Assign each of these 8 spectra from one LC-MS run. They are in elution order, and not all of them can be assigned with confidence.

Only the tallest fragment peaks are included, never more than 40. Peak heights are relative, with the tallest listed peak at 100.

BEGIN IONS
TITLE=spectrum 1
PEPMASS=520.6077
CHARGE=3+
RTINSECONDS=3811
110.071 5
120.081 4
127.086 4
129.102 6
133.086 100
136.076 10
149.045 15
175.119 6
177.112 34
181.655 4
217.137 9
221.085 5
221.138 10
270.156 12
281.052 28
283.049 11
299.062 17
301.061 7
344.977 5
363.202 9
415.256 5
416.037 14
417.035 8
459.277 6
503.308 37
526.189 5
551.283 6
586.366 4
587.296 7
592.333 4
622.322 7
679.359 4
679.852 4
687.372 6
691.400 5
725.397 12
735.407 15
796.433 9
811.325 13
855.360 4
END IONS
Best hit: YSHVMHLVSTVTGK at M+1 (tentative)
Ions assigned:
mz,ion
110.07,Imm-H
129.10,y1-H2O
136.08,Imm-Y
592.33,y6
691.40,y7

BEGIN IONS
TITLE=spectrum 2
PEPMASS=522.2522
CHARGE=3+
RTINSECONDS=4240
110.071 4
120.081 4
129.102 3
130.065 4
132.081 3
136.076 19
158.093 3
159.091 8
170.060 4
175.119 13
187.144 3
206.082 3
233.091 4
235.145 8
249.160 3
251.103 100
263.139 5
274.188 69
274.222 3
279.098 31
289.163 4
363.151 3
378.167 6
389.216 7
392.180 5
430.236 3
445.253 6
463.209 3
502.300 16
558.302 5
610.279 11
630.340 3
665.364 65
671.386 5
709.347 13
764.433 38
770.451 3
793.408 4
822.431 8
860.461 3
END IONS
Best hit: WTTESHLVFAC[Carbamidomethyl]GR at M+1 (good)
Chemical formula: C69H102N20O20S | Calculated mass: 1562.7300 Da | Cleavages seen: 5 of 12 | Protein's organism: Mycobacterium tuberculosis
Ions assigned:
mz,ion
110.07,Imm-H
120.08,Imm-F
158.09,y1-NH3
159.09,Imm-W
175.12,y1
463.21,y4
610.28,y5
709.35,y6
822.43,y7

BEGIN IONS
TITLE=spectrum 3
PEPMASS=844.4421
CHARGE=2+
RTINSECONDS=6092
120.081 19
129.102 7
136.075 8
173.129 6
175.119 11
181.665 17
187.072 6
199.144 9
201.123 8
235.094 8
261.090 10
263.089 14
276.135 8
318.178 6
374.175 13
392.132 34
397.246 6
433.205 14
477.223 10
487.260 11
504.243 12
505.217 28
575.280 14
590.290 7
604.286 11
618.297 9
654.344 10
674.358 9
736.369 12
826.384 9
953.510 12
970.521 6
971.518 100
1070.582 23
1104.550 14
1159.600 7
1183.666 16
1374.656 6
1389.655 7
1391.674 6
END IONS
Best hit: MMEILVPSIVAAN[Deamidated]GNK (firm)
Chemical formula: C73H126N18O23S2 | Calculated mass: 1686.8685 Da | Mass error: +0.7 ppm | Cleavages seen: 9 of 15 | Protein's organism: Mycobacterium tuberculosis
Ions assigned:
mz,ion
129.10,y1-H2O
173.13,int. SI-CO
187.07,int. AN[Deamidated]
201.12,int. SI
235.09,a2
261.09,int. ME
263.09,b2
318.18,y3
374.18,int. MEI
392.13,b3
397.25,int. LVPS
433.21,y4
477.22,a4
487.26,int. MEIL
504.24,y5
505.22,b4
575.28,y6
618.30,b5
953.51,y10-H2O
971.52,y10
1070.58,y11
1183.67,y12

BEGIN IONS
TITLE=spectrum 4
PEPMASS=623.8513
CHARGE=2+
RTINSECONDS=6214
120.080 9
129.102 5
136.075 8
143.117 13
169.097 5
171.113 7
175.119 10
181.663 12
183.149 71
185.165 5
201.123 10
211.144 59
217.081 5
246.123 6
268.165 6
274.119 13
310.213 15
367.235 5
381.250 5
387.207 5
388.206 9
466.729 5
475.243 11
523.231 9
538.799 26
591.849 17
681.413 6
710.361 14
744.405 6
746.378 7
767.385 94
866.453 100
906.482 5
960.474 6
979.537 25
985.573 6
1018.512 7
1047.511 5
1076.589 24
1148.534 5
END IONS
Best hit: AVPLVGGLW[Dioxidation]FR (good)
Chemical formula: C60H91N15O14 | Calculated mass: 1245.6870 Da | Mass error: +0.8 ppm | Cleavages seen: 6 of 10 | Protein's organism: Mycobacterium tuberculosis
Ions assigned:
mz,ion
120.08,Imm-F
143.12,a2
171.11,b2
175.12,y1
183.15,int. PL-CO
211.14,int. PL
268.17,b3
310.21,int. VPL
367.24,int. PLVG
381.25,b4
523.23,y3-NH3
538.80,y9^2+
710.36,y5
767.39,y6
866.45,y7
979.54,y8
1076.59,y9

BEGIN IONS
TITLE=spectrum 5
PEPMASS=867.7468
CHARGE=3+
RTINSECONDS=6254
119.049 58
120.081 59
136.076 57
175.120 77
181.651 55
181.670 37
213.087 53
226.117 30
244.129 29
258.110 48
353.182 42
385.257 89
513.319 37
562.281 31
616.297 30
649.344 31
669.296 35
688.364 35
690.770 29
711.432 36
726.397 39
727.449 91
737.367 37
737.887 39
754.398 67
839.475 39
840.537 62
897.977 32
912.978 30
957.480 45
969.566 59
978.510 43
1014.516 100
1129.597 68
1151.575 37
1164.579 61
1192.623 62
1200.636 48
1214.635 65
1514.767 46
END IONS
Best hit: YSM[Oxidation]LAAC[Carbamidomethyl]FEPDVAC[Carbamidomethyl]EITLQPIR at M+1 (good)
Chemical formula: C113H178N28O36S3 | Calculated mass: 2599.2121 Da | Cleavages seen: 8 of 21 | Protein's organism: Mycobacterium tuberculosis
Ions assigned:
mz,ion
120.08,Imm-F
136.08,Imm-Y
175.12,y1
385.26,y3
513.32,y4
727.45,y6
840.54,y7
969.57,y8
1129.60,y9
1200.64,y10

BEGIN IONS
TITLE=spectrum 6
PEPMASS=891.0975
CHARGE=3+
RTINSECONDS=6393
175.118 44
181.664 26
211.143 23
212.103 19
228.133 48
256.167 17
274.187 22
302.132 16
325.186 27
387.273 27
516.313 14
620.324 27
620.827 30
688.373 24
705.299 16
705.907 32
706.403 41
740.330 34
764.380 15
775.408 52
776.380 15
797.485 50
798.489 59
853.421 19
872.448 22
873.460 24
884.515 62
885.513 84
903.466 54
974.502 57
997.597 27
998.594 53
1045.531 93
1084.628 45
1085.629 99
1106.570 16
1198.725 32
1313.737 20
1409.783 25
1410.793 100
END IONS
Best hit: TAEFGLATVGYDDEGVAAQSWDLVR at M+1 (good)
Chemical formula: C118H176N30O41 | Calculated mass: 2669.2609 Da | Cleavages seen: 9 of 24 | Protein's organism: Mycobacterium tuberculosis
Ions assigned:
mz,ion
175.12,y1
228.13,int. GVA
274.19,y2
302.13,b3
387.27,y3
688.37,y5
775.41,y6
872.45,b9-H2O
903.47,y7
974.50,y8
1045.53,y9

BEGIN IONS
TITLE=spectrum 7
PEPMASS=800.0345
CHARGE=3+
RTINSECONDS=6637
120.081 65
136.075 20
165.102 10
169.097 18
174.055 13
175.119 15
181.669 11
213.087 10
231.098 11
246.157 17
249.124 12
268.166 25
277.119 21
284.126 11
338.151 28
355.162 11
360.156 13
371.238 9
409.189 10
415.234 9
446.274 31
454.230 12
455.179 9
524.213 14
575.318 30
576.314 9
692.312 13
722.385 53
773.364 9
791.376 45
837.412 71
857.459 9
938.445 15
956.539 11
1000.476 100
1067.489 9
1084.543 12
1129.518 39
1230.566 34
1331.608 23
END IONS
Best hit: FW[Trp->Kynurenin]ADPAVFETTEYDFETVAR (good)
Chemical formula: C111H152N24O36 | Calculated mass: 2397.0801 Da | Mass error: +0.7 ppm | Cleavages seen: 16 of 19 | Protein's organism: Mycobacterium tuberculosis
Ions assigned:
mz,ion
120.08,Imm-F
136.08,Imm-Y
169.10,int. PA
175.12,y1
213.09,int. DP
231.10,int. ET
246.16,y2
249.12,int. FE-CO
268.17,int. PAV
277.12,int. FE
284.13,int. ADP
338.15,b2
355.16,int. ADPA
409.19,b3
415.23,int. PAVF
446.27,y4
524.21,b4
575.32,y5
692.31,b6
722.39,y6
773.36,b7-H2O
791.38,b7
837.41,y7
938.45,b8
1000.48,y8
1067.49,b9
1129.52,y9
1230.57,y10
1331.61,y11

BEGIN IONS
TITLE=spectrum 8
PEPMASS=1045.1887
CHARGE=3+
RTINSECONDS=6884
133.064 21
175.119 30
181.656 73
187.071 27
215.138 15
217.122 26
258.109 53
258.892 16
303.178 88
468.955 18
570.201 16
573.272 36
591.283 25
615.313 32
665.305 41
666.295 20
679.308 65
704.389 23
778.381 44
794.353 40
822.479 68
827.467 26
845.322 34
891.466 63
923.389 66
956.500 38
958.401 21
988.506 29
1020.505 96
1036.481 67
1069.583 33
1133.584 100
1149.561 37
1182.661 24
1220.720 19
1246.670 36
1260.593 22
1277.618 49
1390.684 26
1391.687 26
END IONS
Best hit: TLAM[Oxidation]SAIVGGALGEEAGAQIQLLEEGW[Trp->Kynurenin]DQR (tentative)
Ions assigned:
mz,ion
175.12,y1
215.14,b2
258.11,int. EAG
303.18,y2
573.27,b6-H2O
591.28,b6
665.31,y5
794.35,y6
923.39,y7
988.51,b11
1036.48,y8
1149.56,y9
1260.59,y10-NH3
1277.62,y10
1390.68,y11
1391.69,y11 isotope

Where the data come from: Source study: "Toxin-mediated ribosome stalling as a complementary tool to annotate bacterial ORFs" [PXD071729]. This sample is of Mycobacterium tuberculosis H37Rv origin. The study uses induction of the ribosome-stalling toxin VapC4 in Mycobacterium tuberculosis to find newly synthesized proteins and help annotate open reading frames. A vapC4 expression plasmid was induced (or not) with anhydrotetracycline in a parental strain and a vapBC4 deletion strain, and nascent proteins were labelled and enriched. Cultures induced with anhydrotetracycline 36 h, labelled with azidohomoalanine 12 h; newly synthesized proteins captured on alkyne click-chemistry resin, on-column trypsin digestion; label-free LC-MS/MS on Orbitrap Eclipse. The peptides result from digestion with trypsin. Data were collected on Orbitrap Eclipse.